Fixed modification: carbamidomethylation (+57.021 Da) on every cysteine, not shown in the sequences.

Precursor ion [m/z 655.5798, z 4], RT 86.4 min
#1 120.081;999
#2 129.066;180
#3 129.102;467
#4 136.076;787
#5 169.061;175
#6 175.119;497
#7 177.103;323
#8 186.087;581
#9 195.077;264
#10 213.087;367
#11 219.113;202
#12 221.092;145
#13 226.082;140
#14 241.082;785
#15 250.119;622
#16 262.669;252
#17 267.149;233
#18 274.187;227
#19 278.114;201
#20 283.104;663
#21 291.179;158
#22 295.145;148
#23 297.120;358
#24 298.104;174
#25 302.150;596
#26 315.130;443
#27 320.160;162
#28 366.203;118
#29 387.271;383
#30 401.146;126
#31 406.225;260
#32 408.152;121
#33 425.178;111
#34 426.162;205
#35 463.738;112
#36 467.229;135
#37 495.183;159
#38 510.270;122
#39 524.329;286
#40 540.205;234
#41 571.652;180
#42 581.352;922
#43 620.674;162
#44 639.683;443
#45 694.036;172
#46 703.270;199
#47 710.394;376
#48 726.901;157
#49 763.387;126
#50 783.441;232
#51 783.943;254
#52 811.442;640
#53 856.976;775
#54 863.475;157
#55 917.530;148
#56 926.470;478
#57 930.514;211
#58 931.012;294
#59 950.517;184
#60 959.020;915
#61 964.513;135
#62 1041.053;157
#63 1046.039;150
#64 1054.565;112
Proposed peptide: (pyro)-QEGQNYGFFLRIEKDTEGHLVR [confident, 99%]
Mods: cyclisation to pyroglutamate on the N-terminus
Chemical formula: C117H175N33O36
Monoisotopic mass: 2618.2877 Da
Error: +0.9 ppm
Matched intensity: 76%
Measured neutral mass: 2618.290 Da
Order taken from the database: Q1-E2, R11-E13
Peaks accounted for: y1+ at 175.119; y2+ at 274.187; y3+ at 387.271; y4+ at 524.329; y4++ at 262.669; y5+ at 581.352; y5++ at 291.179; y6+ at 710.394; y7+ at 811.442; y7++ at 406.225; y8+ at 926.470; y8++ at 463.738; y9+ at 1054.565; y12++ at 726.901; y13++ at 783.441; y14++ at 856.976; y14+++ at 571.652; y15++ at 930.514; y15+++ at 620.674; y16++ at 959.020; y16+++ at 639.683; y17+++ at 694.036; b2+ at 241.082; b3+ at 298.104; b4+ at 426.162; b5+ at 540.205; b6+ at 703.270; b4-H2O+ at 408.152; a2+ at 213.087; int(GQ) at 186.087; int(YG) at 221.092; int(NY-CO) at 250.119; int(FF-CO) at 267.149; int(NY) at 278.114; int(FF) at 295.145; int(EGQ-H2O) at 297.120; int(EGQ) at 315.130; int(TEGH) at 425.178; F immonium at 120.081; Y immonium at 136.076; y13++ M+1 at 783.943; y15++ M+1 at 931.012

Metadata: The sample was prepared from Homo sapiens. Experimental condition: clinical group: histologically normal; time: fetal; material: liver; extract: basic reversed-phase peptide fractionation; method: basic reversed-phase fractionation, LTQ Orbitrap Elite; fraction: 20. The protease used was trypsin. The data were collected using HCD fragmentation.